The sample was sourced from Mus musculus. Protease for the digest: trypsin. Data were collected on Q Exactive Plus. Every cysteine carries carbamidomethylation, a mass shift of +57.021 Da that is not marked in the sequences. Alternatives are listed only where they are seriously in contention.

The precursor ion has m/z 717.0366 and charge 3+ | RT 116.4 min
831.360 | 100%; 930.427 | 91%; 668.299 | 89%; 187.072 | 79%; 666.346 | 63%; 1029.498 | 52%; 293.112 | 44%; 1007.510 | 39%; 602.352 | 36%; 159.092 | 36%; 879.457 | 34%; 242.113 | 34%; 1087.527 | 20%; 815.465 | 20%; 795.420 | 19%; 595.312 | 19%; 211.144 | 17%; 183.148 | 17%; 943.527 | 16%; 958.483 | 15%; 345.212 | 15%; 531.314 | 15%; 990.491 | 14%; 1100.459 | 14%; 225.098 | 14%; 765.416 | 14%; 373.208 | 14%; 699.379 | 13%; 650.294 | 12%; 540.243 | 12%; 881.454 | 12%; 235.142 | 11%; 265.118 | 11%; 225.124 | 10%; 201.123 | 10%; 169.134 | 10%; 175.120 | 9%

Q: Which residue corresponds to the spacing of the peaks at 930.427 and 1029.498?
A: For a gap of 99.071, the match is valine (V), with residue mass 99.068.

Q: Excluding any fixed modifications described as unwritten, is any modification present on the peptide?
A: Yes, it carries oxidation on M16.

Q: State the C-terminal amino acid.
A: The residue is lysine (K).

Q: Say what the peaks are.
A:
  201.12 internal SI
  225.10 b2+
  531.31 y5-CH4SO+
  540.24 b5+
  595.31 y5+
  602.35 y6-CH4SO+
  650.29 b6-H2O+
  666.35 y6+
  668.30 b6+
  765.42 y7+
  815.47 y8-CH4SO+
  831.36 b7+
  879.46 y8+
  930.43 b8+
  990.49 y9-NH3+
  1007.51 y9+
  1029.50 b9+

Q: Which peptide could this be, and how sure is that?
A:
* SHSEVQYVVLQNVATM[+15.9949]SIK: 99%